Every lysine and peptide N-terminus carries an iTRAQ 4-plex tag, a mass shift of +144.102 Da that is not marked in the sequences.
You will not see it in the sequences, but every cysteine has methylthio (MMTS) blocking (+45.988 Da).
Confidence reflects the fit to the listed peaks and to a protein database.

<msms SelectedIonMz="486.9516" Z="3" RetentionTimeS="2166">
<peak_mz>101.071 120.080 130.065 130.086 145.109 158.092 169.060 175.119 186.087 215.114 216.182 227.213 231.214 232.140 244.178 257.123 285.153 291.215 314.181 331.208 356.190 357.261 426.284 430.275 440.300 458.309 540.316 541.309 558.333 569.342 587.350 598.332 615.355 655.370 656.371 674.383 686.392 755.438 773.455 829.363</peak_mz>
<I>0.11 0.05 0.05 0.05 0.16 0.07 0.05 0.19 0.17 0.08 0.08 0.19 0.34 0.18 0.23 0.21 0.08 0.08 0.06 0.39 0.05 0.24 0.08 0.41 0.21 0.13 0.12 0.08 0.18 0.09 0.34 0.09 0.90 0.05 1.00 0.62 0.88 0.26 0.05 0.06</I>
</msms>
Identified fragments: 101.07 is immonium Q | 145.11 is tag ion | 158.09 is y1-NH3 | 175.12 is y1 | 186.09 is internal-GQ | 215.11 is y2-NH3 | 216.18 is a1 | 232.14 is y2 | 244.18 is b1 | 257.12 is internal-AGQ | 285.15 is internal-GQV | 314.18 is y3-NH3 | 331.21 is y3 | 356.19 is internal-VAGQ | 357.26 is b2 | 430.28 is y4 | 440.30 is b3-H2O | 458.31 is b3 | 541.31 is y5-NH3 | 558.33 is y5 | 569.34 is b4-H2O | 587.35 is b4 | 598.33 is y6-NH3 | 615.36 is y6 | 656.37 is b5-H2O | 674.38 is b5 | 686.39 is y7 | 755.44 is b6-H2O | 773.46 is b6
Peptide call: VITESVAGQVVGR
Probability correct: 99%
Molecular formula: C60[13C]3H111N18[15N]O20
Calculated monoisotopic mass: 1457.8324 Da
Explained intensity: 87%
Bonds covered: 12 of 12
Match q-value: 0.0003
Precursor neutral mass: 1457.833 Da
Order not shown by the fragments: none

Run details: Species in the dataset: Triticum aestivum and Triticum turgidum subsp. durum. Amylase/trypsin inhibitors (ATIs) were silenced in common wheat (Bobwhite, by RNAi) and durum wheat (Svevo, by CRISPR-Cas9 editing), and controls and silenced lines were compared by several LC-MS/MS quantitation approaches. In this iTRAQ dataset each durum or common wheat repetition combined the control cultivar (two channels) and one silenced line (two channels) in a 4-plex, fractionated into 12 high-pH fractions. Sample conditions: material: wholemeal flour (grain); extract: total extractable protein (50% 1-propanol, Tris-HCl, DTT), tryptic peptides; itraq mix: control cultivar (114, 116) and ATI-silenced line (115, 117). Enzyme: trypsin. MS used: Q Exactive HF.